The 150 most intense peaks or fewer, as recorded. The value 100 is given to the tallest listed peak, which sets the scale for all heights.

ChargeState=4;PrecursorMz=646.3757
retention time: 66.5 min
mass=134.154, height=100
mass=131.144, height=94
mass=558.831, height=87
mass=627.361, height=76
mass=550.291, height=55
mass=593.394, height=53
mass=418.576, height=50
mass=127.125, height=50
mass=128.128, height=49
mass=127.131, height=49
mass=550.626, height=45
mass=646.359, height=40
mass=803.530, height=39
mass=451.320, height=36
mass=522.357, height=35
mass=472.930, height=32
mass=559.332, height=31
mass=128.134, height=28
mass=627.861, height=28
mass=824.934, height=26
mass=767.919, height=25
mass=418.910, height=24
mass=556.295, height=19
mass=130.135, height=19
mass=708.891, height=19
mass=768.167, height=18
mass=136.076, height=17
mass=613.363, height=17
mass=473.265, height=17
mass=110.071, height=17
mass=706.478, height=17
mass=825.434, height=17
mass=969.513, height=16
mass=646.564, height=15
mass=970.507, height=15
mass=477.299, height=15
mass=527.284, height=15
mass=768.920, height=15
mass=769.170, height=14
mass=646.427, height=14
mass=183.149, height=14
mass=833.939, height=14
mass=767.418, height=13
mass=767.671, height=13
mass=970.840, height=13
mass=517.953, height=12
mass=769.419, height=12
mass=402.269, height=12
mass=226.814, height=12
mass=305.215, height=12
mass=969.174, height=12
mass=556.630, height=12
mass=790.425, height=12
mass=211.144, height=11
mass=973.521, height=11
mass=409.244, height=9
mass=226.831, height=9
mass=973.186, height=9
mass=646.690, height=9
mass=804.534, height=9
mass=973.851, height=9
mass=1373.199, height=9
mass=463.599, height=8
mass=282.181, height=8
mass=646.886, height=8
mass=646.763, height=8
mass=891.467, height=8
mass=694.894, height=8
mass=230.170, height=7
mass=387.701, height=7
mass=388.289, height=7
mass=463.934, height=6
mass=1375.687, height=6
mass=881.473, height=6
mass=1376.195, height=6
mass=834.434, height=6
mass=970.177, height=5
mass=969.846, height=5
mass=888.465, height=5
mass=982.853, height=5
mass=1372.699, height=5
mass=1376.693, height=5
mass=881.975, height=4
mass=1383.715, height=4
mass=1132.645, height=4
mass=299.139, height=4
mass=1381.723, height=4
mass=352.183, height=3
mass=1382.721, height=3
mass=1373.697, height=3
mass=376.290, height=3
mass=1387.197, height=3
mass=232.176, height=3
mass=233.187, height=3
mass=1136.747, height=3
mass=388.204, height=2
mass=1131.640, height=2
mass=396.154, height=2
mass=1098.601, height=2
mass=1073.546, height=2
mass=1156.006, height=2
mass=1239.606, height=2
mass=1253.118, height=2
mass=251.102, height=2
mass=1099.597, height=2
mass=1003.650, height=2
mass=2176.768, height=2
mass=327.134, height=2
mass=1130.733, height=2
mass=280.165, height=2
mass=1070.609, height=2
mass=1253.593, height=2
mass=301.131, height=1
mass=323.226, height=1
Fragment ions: 451.320 y1 +K(+304.21); 522.357 y2 +A; 593.394 y3 +A; 706.478 y4 +L; 803.530 y5 +P; 402.269 y5++; 1003.650 y7 +SL; 477.299 b3++ +(+304.21)-DK(+304.21)T; 558.831 b4++ +Y; 627.361 b5++ +H; 418.576 b5+++; 708.891 b6++ +Y; 472.930 b6+++; 790.425 b7++ +Y; 527.284 b7+++; 833.939 b8++ +S; 556.295 b8+++; 824.934 b8-H2O++; 881.473 b9-H2O++; 183.149 internal LP-CO; 211.144 internal LP; 251.102 internal YS; 282.181 internal PLA; 299.139 internal YY-CO; 301.131 internal YH; 327.134 internal YY; 110.071 immonium H; 136.076 immonium Y; 305.215 tag ion; 127.125 reporter; 127.131 reporter; 128.128 reporter; 128.134 reporter; 130.135 reporter; 131.144 reporter; 134.154 reporter; 418.910 b5+++ isotope; 473.265 b6+++ isotope; 556.630 b8+++ isotope; 559.332 b4++ isotope; 627.861 b5++ isotope; 804.534 y5 isotope; 825.434 b8-H2O++ isotope; 834.434 b8++ isotope; 881.975 b9-H2O++ isotope
Suggested sequence: (+304.21)-DK(+304.21)TYHYYSLPLAAK(+304.21) (firm, 99%)
Formula: C103[13C]21H191N21[15N]6O31; Calculated monoisotopic mass: 2581.4726 Da; Share of listed intensity explained: 66%; Bond coverage: 11 of 13; Residues whose order the peaks leave open: D1-T3

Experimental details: The protein sample was treated with trypsin for digestion. The mass spectrometer was Orbitrap Fusion Lumos.